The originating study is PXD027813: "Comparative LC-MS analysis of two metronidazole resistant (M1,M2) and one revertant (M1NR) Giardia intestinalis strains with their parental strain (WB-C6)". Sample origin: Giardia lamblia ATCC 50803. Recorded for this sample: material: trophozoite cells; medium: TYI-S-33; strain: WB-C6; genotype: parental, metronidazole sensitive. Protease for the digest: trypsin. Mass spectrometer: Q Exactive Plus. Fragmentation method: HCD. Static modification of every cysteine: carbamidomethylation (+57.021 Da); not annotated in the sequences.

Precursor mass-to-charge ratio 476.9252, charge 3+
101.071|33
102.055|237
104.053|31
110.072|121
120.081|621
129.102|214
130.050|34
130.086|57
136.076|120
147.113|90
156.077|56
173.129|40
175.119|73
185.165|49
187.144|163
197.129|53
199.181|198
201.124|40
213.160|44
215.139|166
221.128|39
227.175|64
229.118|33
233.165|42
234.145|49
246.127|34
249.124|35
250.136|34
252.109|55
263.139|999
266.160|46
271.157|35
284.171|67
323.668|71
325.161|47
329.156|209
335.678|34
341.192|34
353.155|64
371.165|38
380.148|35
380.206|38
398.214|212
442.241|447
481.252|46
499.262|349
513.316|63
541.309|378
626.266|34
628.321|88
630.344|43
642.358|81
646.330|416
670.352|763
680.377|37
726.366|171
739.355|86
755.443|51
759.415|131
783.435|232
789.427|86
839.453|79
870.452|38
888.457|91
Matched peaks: {"147.113": "y1", "284.171": "y2", "341.192": "y3", "398.214": "y4", "499.262": "y5", "250.136": "y5^2", "646.330": "y6", "323.668": "y6^2", "759.415": "y7", "888.457": "y8", "329.156": "b3", "442.241": "b4", "541.309": "b5", "271.157": "b5^2", "670.352": "b6", "335.678": "b6^2", "783.435": "b7", "129.102": "y1-H2O", "130.086": "y1-NH3", "266.160": "y2-H2O", "380.206": "y4-H2O", "481.252": "y5-H2O", "628.321": "y6-H2O", "870.452": "y8-H2O", "156.077": "b3-H2O^2", "513.316": "a5", "642.358": "a6", "755.443": "a7", "185.165": "int. IV-CO", "201.124": "int. DI-CO", "213.160": "int. IV", "221.128": "int. FT-CO", "229.118": "int. DI", "249.124": "int. FT", "252.109": "int. GGH", "353.155": "int. TGGH", "102.055": "Imm-E", "110.072": "Imm-H", "120.081": "Imm-F"}
Proposed peptide: RGDIVEIFTGGHK
Confidence: secure
Mods: none
Chemical formula: C63H101N19O19
Mass error: +1.2 ppm
Matched intensity: 67%
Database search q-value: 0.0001
Protein's organism: Giardia intestinalis